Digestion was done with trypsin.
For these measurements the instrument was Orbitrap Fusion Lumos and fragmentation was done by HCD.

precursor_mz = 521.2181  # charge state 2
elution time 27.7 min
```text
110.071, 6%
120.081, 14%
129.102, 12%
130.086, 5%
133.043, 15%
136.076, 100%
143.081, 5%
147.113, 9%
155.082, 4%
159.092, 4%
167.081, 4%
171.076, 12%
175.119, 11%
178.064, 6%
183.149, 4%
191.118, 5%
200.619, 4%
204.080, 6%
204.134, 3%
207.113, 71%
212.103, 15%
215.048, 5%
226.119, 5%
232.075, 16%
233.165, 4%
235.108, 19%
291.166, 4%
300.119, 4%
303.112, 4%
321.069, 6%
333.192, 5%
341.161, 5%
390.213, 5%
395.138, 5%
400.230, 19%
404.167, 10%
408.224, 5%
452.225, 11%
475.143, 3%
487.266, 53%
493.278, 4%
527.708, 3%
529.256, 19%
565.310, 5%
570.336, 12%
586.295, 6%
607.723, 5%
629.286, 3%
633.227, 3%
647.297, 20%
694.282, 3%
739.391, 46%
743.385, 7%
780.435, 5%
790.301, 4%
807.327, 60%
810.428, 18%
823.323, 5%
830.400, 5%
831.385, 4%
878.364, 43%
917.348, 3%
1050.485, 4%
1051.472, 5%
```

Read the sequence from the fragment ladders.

In neutral form, the 2+ precursor at m/z 521.2181 has a mass of 1040.422 Da.

y ladder, starting at 19.018 for water plus a proton, read from the C-terminus:
y1 147.113: +128.095 = K
y2 333.192: +186.079 = W
y3 390.213: +57.021 = G
y4 487.266: +97.053 = P
y5 647.297: +160.031 = C(+57.02)
y6 807.327: +160.030 = C(+57.02)
y7 878.364: +71.037 = A
Last y -> MH+ (whole peptide): 163.06 = Y

The b series goes from the N-terminus, and its starting value is a proton (1.007):
b2 235.108: +234.101 = a gap consistent with A + Y, or F + S, or H + P
b3 395.138: +160.030 = C(+57.02)

Match = YAC(cam)C(cam)PGWK, mass (calc.) = 1040.421 Da.

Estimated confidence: 0.99
Interpreted peaks:
| m/z | ion |
|---|---|
| 136.08 | immonium Y |
| 207.11 | a2 |
| 807.33 | y6 |
| 487.27 | y4 |
| 878.36 | y7 |
| 647.30 | y5 |
| 235.11 | b2 |
| 232.08 | int. AC(cam) |
| 133.04 | immonium C(cam) |
| 129.10 | y1-H2O |
| 404.17 | y6++ |
| 147.11 | y1 |
| 321.07 | int. C(cam)C(cam) |
| 204.08 | int. AC(cam)-CO |
| 341.16 | int. PGW |
| 395.14 | b3 |
| 333.19 | y2 |
| 130.09 | y1-NH3 |
| 390.21 | y3 |
| 155.08 | int. PG |
| 790.30 | y6-NH3 |
| 159.09 | immonium W |
| 475.14 | int. C(cam)C(cam)PG |